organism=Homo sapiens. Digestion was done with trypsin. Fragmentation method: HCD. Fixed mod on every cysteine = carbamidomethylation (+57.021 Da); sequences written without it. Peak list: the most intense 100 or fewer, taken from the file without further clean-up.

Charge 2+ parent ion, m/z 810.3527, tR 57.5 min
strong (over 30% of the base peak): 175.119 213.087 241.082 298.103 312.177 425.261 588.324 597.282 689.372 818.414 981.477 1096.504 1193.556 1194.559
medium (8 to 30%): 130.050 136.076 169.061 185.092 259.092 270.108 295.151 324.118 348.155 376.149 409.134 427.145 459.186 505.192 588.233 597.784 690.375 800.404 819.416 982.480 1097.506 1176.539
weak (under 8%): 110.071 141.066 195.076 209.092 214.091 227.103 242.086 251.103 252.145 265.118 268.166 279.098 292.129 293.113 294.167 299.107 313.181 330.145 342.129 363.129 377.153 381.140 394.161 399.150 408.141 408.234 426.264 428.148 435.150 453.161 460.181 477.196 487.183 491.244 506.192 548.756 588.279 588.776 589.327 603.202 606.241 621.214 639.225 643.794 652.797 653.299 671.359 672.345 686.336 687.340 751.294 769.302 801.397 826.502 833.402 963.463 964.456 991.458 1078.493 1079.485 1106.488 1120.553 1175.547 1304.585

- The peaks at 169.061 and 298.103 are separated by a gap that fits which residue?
  Gap of 129.042 observed, consistent with residue mass 129.043 for glutamate (E).

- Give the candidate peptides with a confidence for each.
    [Gln->pyro-Glu]-QGEEPDYETYLHR (99%)

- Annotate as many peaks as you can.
  - H immonium, 110.071
- Y immonium, 136.076
- a2, 141.066
- b2, 169.061
- y1, 175.119
- int(PD-CO), 185.092
- int(EP-H2O), 209.092
- int(PD), 213.087
- int(PD) M+1, 214.091
- int(EP), 227.103
- int(EE-H2O), 241.082
- int(EE-H2O) M+1, 242.086
- int(DY-CO), 251.103
- int(EE), 259.092
- int(TY), 265.118
- a3, 270.108
- int(DY), 279.098
- int(YE), 293.113
- y2-H2O, 294.167
- y2-NH3, 295.151
- b3, 298.103
- b3 M+1, 299.107
- y2, 312.177
- y2 M+1, 313.181
- int(EPD-H2O), 324.118
- int(EPD), 342.129
- int(PDY), 376.149
- int(PDY) M+1, 377.153
- int(YET), 394.161
- a4, 399.150
- int(DYE), 408.141
- y3-NH3, 408.234
- b4-H2O, 409.134
- y3, 425.261
- y3 M+1, 426.264
- b4, 427.145
- b4 M+1, 428.148
- y7++, 491.244
- int(EPDY), 505.192
- int(EPDY) M+1, 506.192
- y8++, 548.756
- y9-H2O++, 588.279
- y4, 588.324
- y9-H2O++ M+1, 588.776
- y4 M+1, 589.327
- y9++, 597.282
- y9++ M+1, 597.784
- int(PDYET), 606.241
- b6-H2O, 621.214
- b6, 639.225
- y10-H2O++, 652.797
- y10-H2O++ M+1, 653.299
- y5-H2O, 671.359
- y5-NH3, 672.345
- y5, 689.372
- y5 M+1, 690.375
- int(PDYETY), 769.302
- y6-H2O, 800.404
- y6, 818.414
- y6 M+1, 819.416
- y7-H2O, 963.463
- y7, 981.477
- y7 M+1, 982.480
- y8-H2O, 1078.493
- y8, 1096.504
- y8 M+1, 1097.506
- y9-H2O, 1175.547
- y9-NH3, 1176.539
- y9, 1193.556
- y9 M+1, 1194.559
- y10-H2O, 1304.585

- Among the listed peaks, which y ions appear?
  y1, y2, y3, y4, y5, y6, y7, y8 and y9.

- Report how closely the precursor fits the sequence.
  Theoretical m/z = 810.3523, thus error = +0.5 ppm.